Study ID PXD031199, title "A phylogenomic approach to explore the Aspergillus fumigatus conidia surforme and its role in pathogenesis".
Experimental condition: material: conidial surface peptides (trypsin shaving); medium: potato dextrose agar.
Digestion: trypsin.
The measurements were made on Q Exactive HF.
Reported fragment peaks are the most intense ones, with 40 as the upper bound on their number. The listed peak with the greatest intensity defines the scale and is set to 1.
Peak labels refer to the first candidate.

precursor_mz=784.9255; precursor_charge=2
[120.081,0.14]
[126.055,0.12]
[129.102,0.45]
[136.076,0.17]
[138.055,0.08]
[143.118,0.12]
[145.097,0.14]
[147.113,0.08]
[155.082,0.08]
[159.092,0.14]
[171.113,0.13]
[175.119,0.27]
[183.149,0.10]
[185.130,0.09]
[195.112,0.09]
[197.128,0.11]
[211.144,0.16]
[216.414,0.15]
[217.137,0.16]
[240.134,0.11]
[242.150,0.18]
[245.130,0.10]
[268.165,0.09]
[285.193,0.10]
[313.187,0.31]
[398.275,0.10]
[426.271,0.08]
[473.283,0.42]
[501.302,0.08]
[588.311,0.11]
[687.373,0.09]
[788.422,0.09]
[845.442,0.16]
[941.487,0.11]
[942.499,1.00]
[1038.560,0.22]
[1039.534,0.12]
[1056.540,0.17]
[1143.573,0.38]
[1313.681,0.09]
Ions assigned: 175.119 is y1+ +R | 473.283 is y4+ +NIA | 588.311 is y5+ +D | 687.373 is y6+ +V | 788.422 is y7+ +T | 845.442 is y8+ +G | 942.499 is y9+ +P | 1056.540 is y10+ +N | 1143.573 is y11+ +S | 1313.681 is y13+ +GL | 313.187 is b4+ | 426.271 is b5+ +L | 285.193 is a4+ | 398.275 is a5+ | 143.118 is internal LG-CO | 155.082 is internal PG | 171.113 is internal LG | 185.130 is internal AL | 242.150 is internal ALG
Match: AALGLSNPGTVDNIAR (prob. 99%)
Chemical formula: C66H113N21O23
Calculated monoisotopic mass: 1567.8318 Da
Order not shown by the fragments: A1-L3, N13-A15